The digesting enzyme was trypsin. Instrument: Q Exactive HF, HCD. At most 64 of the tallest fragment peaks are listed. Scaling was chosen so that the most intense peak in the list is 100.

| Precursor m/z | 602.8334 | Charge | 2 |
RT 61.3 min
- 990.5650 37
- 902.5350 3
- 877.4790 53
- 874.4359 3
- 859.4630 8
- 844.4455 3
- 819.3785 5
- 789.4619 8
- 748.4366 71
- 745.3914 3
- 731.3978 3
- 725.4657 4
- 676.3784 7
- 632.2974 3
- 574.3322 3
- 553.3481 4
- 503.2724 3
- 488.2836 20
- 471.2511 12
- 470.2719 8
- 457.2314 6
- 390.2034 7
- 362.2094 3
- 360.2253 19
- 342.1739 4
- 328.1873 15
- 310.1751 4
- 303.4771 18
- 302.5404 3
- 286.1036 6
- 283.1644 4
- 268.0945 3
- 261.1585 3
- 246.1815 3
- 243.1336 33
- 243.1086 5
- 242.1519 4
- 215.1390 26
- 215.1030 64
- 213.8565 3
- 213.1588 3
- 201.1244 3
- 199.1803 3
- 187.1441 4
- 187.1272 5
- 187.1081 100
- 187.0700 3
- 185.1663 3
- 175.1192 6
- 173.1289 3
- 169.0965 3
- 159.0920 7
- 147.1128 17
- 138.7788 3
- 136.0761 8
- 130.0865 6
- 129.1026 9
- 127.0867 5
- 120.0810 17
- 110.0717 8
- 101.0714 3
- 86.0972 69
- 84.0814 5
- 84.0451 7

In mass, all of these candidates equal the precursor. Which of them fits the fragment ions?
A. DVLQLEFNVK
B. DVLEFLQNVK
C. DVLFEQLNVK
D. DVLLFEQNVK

B, sequence DVLEFLQNVK. How many b and y ions match? 7 for A, 10 for B, 7 for C and 8 for D.

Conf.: 99%
Labelled peaks:
m/z 84.05: imm(E-H2O)
m/z 84.08: imm(K-NH3)
m/z 86.10: imm(L/I)
m/z 101.07: imm(Q)
m/z 120.08: imm(F)
m/z 129.10: y1-H2O
m/z 130.09: y1-NH3
m/z 147.11: y1
m/z 185.17: int(VL-CO)
m/z 187.11: a2
m/z 213.16: int(VL)
m/z 215.10: b2
m/z 215.14: int(LE-CO)
m/z 242.15: int(LQ)
m/z 243.11: int(QN)
m/z 243.13: int(LE)
m/z 246.18: y2
m/z 261.16: int(FL)
m/z 310.18: b3-H2O
m/z 328.19: b3
m/z 360.23: y3
m/z 390.20: int(LEF)
m/z 457.23: b4
m/z 470.27: y4-H2O
m/z 488.28: y4
m/z 748.44: y6
m/z 859.46: y7-H2O
m/z 877.48: y7
m/z 990.57: y8